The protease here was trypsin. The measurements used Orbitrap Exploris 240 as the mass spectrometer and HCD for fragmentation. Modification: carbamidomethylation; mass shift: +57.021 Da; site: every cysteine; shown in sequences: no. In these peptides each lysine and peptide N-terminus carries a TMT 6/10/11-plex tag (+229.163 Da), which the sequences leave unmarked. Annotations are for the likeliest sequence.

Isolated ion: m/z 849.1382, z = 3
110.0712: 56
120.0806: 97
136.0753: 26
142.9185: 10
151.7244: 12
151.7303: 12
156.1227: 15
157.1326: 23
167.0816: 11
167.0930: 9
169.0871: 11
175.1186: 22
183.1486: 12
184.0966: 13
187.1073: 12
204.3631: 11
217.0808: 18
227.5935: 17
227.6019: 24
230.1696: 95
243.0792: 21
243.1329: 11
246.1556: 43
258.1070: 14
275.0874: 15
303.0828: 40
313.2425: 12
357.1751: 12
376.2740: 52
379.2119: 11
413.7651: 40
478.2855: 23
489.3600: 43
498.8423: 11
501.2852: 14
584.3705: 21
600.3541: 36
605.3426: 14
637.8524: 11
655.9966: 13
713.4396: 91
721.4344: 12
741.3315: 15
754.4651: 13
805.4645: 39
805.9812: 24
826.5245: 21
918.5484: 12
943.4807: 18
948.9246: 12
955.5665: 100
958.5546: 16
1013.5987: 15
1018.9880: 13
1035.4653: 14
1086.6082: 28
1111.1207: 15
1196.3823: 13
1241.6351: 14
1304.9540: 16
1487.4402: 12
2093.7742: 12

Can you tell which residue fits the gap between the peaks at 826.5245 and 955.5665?
The distance between the peaks is 129.0420, which fits the residue mass of glutamate (E), 129.0426.

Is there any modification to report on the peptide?
No, there is none to report.

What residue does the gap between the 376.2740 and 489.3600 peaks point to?
Observed difference: 113.0860. Matching residue: leucine or isoleucine (L/I). Residue mass: 113.0841.

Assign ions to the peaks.
376.2740 [y1], 489.3600 [y2], 805.4645 [y5], 918.5484 [y6], 501.2852 [b3], 600.3541 [b4], 713.4396 [b5], 826.5245 [b6], 955.5665 [b7], 1086.6082 [b8], 357.1751 [ENL internal], 230.1696 [cleaved tag]

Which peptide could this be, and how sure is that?
GVDVIIEMLANENLSNDLK
Confidence: near certain
Other candidates: n/a

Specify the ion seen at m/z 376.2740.
m/z 376.2740 corresponds to y1, i.e. the last residue (K), charge 1+.

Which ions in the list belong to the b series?
b3, b4, b5, b6, b7 and b8.